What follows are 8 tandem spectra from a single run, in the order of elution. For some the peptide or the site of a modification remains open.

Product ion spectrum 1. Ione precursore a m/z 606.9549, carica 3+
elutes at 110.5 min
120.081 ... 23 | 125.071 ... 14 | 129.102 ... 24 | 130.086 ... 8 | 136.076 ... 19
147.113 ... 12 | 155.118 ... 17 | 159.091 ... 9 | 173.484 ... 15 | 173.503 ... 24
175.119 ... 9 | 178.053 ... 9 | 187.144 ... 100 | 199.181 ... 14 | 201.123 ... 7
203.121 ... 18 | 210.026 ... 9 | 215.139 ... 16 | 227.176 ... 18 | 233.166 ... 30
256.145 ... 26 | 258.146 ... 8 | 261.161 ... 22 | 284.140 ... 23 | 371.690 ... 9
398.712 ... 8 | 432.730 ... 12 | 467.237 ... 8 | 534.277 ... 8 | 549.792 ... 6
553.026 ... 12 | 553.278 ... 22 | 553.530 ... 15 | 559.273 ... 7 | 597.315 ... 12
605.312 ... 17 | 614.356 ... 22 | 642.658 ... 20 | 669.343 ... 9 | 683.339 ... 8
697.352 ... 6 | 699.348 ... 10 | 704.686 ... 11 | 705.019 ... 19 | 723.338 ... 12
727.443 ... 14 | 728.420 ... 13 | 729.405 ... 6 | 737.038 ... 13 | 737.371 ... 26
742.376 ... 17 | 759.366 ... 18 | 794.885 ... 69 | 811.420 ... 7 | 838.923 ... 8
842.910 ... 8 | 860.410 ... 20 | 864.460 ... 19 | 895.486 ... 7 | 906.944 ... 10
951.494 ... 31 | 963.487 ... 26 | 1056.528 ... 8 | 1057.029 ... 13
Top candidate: no confident match

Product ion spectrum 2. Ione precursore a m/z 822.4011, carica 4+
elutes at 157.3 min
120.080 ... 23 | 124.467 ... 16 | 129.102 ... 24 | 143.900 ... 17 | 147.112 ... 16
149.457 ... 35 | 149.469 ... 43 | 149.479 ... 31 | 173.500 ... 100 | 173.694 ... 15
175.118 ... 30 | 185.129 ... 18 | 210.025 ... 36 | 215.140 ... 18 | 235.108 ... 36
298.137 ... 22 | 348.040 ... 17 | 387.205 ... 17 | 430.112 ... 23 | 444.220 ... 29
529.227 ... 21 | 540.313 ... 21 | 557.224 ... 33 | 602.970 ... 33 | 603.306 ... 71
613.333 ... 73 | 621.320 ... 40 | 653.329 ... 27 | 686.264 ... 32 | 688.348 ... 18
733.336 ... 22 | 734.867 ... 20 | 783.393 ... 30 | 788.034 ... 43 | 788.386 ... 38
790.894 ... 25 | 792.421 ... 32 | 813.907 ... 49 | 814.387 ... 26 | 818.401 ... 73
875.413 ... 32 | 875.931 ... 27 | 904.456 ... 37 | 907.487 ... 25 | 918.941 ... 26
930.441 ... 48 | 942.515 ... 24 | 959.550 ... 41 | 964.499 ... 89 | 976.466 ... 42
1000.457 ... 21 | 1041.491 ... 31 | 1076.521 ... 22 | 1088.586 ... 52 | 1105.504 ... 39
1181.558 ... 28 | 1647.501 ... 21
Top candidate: AAAADHRQELIEC[Carbamidomethyl]VANSDEQLGELFLEEK with an M+1 precursor
ID confidence: 90%
Modifications: carbamidomethylation on C13
Share of listed intensity explained: 22%
Taxon: Mus musculus
Order not shown by the fragments: A1-E12, V14-A15, E19-L21, E23-E28
Matched peaks: 120.080 [F immonium], 129.102 [y1-H2O], 147.112 [y1], 653.329 [b12 2+], 733.336 [b13 2+], 818.401 [b15 2+], 875.413 [b16 2+], 907.487 [y7], 918.941 [b17 2+], 964.499 [y8], 976.466 [b18 2+], 1181.558 [b22-NH3 2+]

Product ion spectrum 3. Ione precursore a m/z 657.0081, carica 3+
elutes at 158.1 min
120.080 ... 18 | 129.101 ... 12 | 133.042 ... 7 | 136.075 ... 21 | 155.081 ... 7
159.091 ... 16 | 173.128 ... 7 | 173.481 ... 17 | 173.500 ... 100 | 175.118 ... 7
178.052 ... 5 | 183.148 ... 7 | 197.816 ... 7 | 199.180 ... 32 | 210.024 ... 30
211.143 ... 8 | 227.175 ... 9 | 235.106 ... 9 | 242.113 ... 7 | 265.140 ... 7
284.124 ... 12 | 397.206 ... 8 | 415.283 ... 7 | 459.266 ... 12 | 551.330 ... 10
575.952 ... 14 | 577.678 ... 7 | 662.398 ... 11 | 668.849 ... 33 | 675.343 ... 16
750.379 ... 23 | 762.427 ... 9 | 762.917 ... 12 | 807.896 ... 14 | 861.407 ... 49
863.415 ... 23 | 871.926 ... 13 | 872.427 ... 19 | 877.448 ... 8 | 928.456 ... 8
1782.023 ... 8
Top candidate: LLQDYPITDVC[Carbamidomethyl]QILQK, carrying a sodium ion in place of a proton (+21.982 Da) at an undetermined site
ID confidence: 40%
Not ruled out: ILDLEDLERTFSAYQR (15%)
More than one peptide fits the precursor and some of the fragments.
Matched peaks (best match): 129.101 [y1-H2O], 133.042 [C(cam) immonium], 136.075 [Y immonium], 199.180 [a2], 227.175 [b2], 668.849 [y11 2+], 750.379 [y12 2+], 807.896 [y13 2+], 863.415 [y14-NH3 2+], 871.926 [y14 2+], 872.427 [y14 2+ M+1], 928.456 [y15 2+]

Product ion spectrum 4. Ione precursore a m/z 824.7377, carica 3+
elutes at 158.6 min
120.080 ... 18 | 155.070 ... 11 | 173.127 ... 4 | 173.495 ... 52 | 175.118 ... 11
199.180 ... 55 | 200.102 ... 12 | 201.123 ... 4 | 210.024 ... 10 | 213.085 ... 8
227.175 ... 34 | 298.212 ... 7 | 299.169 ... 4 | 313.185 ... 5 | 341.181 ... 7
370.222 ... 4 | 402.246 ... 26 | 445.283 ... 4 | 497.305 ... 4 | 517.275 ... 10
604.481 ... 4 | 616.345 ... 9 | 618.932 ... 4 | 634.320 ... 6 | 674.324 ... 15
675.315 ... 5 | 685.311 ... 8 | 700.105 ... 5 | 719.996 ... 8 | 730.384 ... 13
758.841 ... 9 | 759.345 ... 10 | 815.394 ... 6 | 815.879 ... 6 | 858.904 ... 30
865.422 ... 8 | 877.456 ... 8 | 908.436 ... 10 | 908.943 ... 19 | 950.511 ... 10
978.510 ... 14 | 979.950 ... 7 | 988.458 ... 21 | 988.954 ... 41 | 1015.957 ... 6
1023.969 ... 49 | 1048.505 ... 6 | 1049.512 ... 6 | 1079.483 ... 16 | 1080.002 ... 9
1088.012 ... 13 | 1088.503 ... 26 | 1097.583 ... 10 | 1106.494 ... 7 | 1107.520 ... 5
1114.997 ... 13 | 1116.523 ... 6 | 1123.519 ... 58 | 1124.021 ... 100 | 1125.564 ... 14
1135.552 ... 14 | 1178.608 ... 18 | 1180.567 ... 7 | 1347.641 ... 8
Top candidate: no confident match

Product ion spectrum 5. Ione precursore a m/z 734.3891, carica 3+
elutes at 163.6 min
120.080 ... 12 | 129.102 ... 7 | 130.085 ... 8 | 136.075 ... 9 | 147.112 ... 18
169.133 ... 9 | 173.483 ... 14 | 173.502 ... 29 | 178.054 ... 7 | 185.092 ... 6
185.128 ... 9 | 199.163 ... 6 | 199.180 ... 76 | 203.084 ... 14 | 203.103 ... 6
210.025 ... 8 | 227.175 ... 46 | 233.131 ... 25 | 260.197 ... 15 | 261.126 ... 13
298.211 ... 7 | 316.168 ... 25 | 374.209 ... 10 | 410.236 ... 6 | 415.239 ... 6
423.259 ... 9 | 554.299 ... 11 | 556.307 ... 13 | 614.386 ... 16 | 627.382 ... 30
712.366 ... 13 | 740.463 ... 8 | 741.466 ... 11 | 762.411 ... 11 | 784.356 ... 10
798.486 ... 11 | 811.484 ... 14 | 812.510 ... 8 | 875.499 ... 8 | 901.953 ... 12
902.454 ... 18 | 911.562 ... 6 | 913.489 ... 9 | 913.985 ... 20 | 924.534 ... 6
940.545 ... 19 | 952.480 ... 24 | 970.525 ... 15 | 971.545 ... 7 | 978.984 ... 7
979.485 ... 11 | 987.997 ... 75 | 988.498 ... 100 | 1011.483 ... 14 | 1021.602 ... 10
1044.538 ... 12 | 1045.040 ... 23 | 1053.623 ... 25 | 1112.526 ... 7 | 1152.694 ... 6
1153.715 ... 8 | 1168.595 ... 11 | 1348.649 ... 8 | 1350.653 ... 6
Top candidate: not identified

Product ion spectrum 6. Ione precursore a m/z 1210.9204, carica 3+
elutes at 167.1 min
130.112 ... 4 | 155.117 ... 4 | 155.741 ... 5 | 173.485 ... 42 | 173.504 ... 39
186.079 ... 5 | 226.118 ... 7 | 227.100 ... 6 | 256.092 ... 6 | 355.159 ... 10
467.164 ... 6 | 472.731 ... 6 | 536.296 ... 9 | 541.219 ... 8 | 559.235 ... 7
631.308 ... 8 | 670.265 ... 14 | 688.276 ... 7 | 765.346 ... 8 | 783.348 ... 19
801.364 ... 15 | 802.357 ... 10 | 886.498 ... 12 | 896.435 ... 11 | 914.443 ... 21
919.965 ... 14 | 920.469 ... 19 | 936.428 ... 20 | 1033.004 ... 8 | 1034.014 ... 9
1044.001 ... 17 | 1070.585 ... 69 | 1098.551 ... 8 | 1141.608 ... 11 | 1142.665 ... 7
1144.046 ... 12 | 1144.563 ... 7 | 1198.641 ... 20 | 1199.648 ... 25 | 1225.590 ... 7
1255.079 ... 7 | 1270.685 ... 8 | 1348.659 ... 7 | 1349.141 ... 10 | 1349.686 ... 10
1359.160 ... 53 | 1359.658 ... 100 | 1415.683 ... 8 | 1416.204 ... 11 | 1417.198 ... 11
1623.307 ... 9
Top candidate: EGSLGDELLPLGYAEPEPQEGASAGAPSPTLELASR plus a sodium ion in place of a proton (+21.982 Da), site not determined
ID confidence: 40%
Matched peaks: 226.118 [int PQ], 256.092 [b3-H2O], 355.159 [int PQE], 541.219 [b6-H2O], 559.235 [b6], 631.308 [int PLGYAE], 670.265 [b7-H2O], 688.276 [b7], 783.348 [b8-H2O], 801.364 [b8], 886.498 [y8], 896.435 [b9-H2O], 914.443 [b9], 919.965 [y19 2+], 920.469 [y19 2+ M+1], 1044.001 [y21 2+], 1070.585 [y10], 1141.608 [y11], 1144.046 [y23 2+], 1198.641 [y12], 1199.648 [y12 M+1], 1225.590 [y24 2+], 1359.160 [y27 2+], 1359.658 [y27 2+ M+1], 1415.683 [b14]

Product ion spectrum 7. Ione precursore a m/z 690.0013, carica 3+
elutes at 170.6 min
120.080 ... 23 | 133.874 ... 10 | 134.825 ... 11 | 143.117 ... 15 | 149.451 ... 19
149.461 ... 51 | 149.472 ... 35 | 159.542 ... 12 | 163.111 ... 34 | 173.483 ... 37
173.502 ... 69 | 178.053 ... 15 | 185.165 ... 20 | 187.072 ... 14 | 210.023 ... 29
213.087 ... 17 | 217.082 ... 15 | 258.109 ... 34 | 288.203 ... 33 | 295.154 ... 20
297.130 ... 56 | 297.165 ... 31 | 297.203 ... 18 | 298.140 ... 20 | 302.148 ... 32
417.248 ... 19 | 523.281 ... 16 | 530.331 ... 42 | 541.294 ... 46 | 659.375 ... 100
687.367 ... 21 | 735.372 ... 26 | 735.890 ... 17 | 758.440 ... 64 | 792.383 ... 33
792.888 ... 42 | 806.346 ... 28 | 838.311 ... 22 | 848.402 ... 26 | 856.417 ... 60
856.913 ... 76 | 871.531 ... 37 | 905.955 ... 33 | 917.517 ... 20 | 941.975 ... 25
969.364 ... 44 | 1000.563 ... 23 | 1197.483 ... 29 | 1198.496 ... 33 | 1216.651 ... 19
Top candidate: ADAVQDSEMVELVELEIR + a sodium ion in place of a proton (+21.982 Da) (site open)
ID confidence: 90%
Taxon: Mus musculus
Matched peaks: 187.072 [b2], 258.109 [b3], 288.203 [y2], 417.248 [y3], 530.331 [y4], 659.375 [y5], 758.440 [y6], 792.383 [y13 2+], 792.888 [y13 2+ M+1], 838.311 [b8], 856.417 [y14 2+], 856.913 [y14 2+ M+1], 871.531 [y7], 905.955 [y15 2+], 969.364 [b9], 1000.563 [y8], 1197.483 [b11], 1198.496 [b11 M+1]

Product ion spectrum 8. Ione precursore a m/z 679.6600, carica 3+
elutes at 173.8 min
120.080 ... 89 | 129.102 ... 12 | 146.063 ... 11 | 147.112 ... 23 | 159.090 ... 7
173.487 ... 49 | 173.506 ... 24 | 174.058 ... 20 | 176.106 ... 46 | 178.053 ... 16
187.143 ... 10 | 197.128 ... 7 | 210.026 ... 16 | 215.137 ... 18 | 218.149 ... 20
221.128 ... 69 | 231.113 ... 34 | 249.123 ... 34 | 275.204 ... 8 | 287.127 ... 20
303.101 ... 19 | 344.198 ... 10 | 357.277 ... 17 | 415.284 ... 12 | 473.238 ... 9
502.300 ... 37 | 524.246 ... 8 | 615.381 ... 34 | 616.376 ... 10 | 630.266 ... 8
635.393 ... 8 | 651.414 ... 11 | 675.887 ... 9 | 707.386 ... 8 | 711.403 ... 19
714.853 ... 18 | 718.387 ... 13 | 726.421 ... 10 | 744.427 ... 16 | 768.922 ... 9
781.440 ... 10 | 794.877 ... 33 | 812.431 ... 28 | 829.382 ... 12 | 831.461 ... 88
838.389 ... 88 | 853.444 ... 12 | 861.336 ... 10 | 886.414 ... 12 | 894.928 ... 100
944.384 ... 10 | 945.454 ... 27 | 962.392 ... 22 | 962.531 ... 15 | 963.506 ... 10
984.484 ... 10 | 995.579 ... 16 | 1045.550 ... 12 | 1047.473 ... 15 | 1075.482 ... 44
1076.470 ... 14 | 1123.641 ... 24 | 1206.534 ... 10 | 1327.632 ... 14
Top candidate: FTLSC[Carbamidomethyl]TETLMSELGNIAK and a sodium ion in place of a proton (+21.982 Da), position not fixed by the fragments
ID confidence: 90%
Taxon: Mus musculus
Matched peaks: 120.080 [F immonium], 129.102 [y1-H2O], 147.112 [y1], 187.143 [int TL-CO], 197.128 [int TL-H2O], 215.137 [int TL], 218.149 [y2], 221.128 [a2], 231.113 [b2-H2O], 249.123 [b2], 344.198 [b3-H2O], 473.238 [y9-NH3 2+], 502.300 [y5], 615.381 [y6], 714.853 [y13 2+], 726.421 [y7-H2O], 744.427 [y7], 794.877 [y14 2+], 829.382 [y15-H2O 2+], 831.461 [y8], 838.389 [y15 2+], 861.336 [b7], 886.414 [y16-NH3 2+], 894.928 [y16 2+], 944.384 [b8-H2O], 945.454 [y17 2+], 962.392 [b8], 1075.482 [b9], 1206.534 [b10], 1327.632 [y12]

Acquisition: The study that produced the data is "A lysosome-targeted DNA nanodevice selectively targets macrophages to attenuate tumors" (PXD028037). The sample was obtained from Mus musculus. The study asks why tumor-associated macrophages cross-present antigens poorly, linking this to hyperactive lysosomal cysteine protease activity, and tests a lysosome-targeted DNA nanodevice (E64-DNA) that inhibits these proteases in mouse tumor models. Proteomics compared whole-cell lysates of M1 and M2 bone marrow-derived macrophages and sorted M1-like and M2-like tumor-associated macrophages. Proteins were subjected to digestion with trypsin. The mass spectrometer used was Orbitrap Fusion Lumos, with HCD as the fragmentation method.